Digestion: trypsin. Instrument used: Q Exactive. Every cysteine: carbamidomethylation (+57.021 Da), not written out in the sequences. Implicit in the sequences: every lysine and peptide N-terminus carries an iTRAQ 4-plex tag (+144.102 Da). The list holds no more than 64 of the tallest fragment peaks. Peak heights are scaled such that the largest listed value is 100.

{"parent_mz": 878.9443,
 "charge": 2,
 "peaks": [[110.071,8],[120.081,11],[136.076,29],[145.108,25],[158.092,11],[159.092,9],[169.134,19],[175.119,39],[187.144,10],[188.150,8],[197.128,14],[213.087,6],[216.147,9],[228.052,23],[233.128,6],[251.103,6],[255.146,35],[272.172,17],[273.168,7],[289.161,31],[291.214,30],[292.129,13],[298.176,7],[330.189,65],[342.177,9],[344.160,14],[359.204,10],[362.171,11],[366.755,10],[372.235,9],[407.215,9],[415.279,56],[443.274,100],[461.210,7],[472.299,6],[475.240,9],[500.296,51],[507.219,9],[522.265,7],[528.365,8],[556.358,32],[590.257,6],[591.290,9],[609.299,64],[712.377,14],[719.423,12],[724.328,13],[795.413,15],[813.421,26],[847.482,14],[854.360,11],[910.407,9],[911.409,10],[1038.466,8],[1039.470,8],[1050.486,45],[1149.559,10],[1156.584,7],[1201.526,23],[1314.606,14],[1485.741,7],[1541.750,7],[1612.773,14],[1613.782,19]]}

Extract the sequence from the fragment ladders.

The 2+ precursor ion, m/z 878.9443, has neutral mass 1755.874 Da.

y series, read from the C-terminus, beginning at water plus a proton (19.018):
y1 175.119: +156.101 = R
y2 272.172: +97.053 = P
y3 359.204: +87.032 = S
y4 522.265: +163.061 = Y
y5 609.299: +87.034 = S
y6 724.328: +115.029 = D
y7 910.407: +186.079 = W
y8 1038.466: +128.059 = Q
y9 1201.526: +163.060 = Y
y10 1314.606: +113.080 = L/I
y ion 1541.750: +227.144 = perhaps A + R, or L/I + N, or Q + V (order unknown)
Step from the final y ion to the whole peptide (MH+): 215.13 = A with the terminal +144.10

Starting from a proton (1.007), the b series reads from the N-terminus:
b1 216.147: +215.140 = A with the terminal +144.10
b2 273.168: +57.021 = G
b3 330.189: +57.021 = G
b4 443.274: +113.085 = L/I
b5 556.358: +113.084 = L/I
b6 719.423: +163.065 = Y
b7 847.482: +128.059 = Q

For the matched peptide, AGGLIYQWDSYSPR, the calculated mass is 1755.870 Da. The masses do not tell L from I, so that choice is not read from the ladders.

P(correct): 99%
Interpreted peaks:
175.119 → y1
272.172 → y2
359.204 → y3
522.265 → y4
609.299 → y5
724.328 → y6
910.407 → y7
1038.466 → y8
1201.526 → y9
1314.606 → y10
1541.750 → y13
216.147 → b1
273.168 → b2
330.189 → b3
443.274 → b4
556.358 → b5
719.423 → b6
847.482 → b7
158.092 → y1-NH3
255.146 → y2-NH3
342.177 → y3-NH3
591.290 → y5-H2O
188.150 → a1
415.279 → a4
528.365 → a5
251.103 → int. SY
292.129 → int. YQ
136.076 → imm(Y)
159.092 → imm(W)
145.108 → tag ion
911.409 → y7 13C
1039.470 → y8 13C